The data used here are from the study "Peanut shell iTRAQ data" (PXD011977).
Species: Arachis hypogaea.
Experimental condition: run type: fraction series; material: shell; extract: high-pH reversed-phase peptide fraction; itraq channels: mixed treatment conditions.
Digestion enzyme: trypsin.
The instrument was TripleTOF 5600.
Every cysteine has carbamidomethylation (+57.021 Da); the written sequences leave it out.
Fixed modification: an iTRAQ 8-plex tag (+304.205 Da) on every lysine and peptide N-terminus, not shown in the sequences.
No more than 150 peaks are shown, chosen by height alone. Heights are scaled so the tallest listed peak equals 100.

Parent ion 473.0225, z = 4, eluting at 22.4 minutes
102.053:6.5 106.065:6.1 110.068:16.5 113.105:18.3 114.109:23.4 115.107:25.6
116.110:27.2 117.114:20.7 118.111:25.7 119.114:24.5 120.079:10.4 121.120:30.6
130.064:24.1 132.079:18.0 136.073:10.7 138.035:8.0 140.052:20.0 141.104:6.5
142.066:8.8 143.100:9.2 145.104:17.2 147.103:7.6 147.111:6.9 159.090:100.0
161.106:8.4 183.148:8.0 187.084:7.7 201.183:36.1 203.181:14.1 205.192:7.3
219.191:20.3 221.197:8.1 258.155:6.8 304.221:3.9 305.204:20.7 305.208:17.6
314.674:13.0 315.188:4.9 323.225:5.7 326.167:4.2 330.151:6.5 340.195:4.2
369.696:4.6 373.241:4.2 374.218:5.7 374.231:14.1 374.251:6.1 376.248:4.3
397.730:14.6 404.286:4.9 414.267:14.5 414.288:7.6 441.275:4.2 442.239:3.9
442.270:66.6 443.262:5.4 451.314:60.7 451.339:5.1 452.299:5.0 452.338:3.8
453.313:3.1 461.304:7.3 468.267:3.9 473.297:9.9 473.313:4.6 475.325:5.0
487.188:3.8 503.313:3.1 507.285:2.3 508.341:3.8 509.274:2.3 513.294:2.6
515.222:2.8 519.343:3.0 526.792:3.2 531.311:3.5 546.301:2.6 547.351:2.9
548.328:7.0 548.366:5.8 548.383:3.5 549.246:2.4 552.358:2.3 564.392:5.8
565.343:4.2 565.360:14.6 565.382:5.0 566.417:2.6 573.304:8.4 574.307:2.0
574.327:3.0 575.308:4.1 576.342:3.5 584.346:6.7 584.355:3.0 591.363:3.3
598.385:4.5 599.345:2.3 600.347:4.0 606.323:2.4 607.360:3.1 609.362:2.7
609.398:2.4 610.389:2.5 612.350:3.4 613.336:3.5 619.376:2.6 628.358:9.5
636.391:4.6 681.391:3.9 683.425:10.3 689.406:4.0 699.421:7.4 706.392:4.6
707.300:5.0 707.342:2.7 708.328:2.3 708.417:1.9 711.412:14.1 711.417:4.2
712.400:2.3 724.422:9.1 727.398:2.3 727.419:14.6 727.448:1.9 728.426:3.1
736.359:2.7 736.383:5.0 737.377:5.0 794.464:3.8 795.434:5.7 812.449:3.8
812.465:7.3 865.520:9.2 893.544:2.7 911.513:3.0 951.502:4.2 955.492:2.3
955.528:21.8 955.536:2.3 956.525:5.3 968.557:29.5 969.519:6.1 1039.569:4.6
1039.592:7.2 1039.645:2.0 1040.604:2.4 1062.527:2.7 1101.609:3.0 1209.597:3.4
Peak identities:
| m/z | ion |
|---|---|
| 451.314 | y1 +K |
| 552.358 | y2 +T |
| 724.422 | y4 +DG |
| 442.270 | b1 +H |
| 628.358 | b2 +W |
| 314.674 | b2^2+ |
| 727.419 | b3 +V |
| 955.528 | b5 +LD |
| 526.792 | b6^2+ +P |
| 591.363 | y3-18 |
| 706.392 | y4-18 |
| 574.327 | b7-18^2+ |
| 414.267 | a1 |
| 600.347 | a2 |
| 699.421 | a3 |
| 326.167 | int. LDP |
| 110.068 | immonium H |
| 159.090 | immonium W |
| 113.105 | tag reporter |
| 114.109 | tag reporter |
| 115.107 | tag reporter |
| 116.110 | tag reporter |
| 117.114 | tag reporter |
| 118.111 | tag reporter |
| 119.114 | tag reporter |
| 121.120 | tag reporter |
| 728.426 | b3 iso1 |
| 956.525 | b5 iso1 |
Putative peptide: HWVLDPIDGTK (high, 99%)
Modified residues: only the fixed ones
Calculated monoisotopic mass: 1888.0668 Da
Precursor error: -3.1 ppm
Intensity explained: 42%
Backbone bonds with an ion: 8 of 10
Neutral mass: 1888.061 Da